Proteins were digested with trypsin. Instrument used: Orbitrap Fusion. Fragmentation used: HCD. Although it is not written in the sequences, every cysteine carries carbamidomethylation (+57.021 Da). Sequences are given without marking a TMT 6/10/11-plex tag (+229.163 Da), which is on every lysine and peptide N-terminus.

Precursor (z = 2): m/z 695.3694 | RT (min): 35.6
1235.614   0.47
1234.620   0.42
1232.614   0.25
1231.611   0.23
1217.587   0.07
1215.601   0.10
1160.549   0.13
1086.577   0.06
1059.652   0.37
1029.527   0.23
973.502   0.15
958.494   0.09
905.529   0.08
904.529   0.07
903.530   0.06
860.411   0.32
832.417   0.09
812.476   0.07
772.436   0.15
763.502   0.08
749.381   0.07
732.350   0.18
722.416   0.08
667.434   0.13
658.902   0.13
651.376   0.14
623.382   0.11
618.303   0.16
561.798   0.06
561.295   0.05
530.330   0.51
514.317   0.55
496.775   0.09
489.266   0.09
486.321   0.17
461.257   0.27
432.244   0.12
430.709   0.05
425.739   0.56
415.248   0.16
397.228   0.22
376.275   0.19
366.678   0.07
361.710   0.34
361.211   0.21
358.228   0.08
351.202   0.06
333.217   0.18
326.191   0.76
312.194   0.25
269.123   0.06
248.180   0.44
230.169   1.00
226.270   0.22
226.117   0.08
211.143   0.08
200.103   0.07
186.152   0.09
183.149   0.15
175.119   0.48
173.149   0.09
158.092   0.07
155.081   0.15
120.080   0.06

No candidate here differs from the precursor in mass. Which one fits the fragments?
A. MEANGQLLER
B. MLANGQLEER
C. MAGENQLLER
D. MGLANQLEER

Chosen: C (MAGENQLLER). b and y ions matched to peaks: 10 for A, 5 for B, 14 for C and 5 for D.

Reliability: 0.99
Explained peaks: y1-NH3 (158.092), y1 (175.119), tag ion (230.169), a1 (333.217), b1 (361.211), b2 (432.244), b3 (489.266), y4 (530.330), b4 (618.303), b5 (732.350), y6 (772.436), a6 (832.417), b6 (860.411), y8 (958.494), b7 (973.502), y9 (1029.527), b8 (1086.577), b9 (1215.601)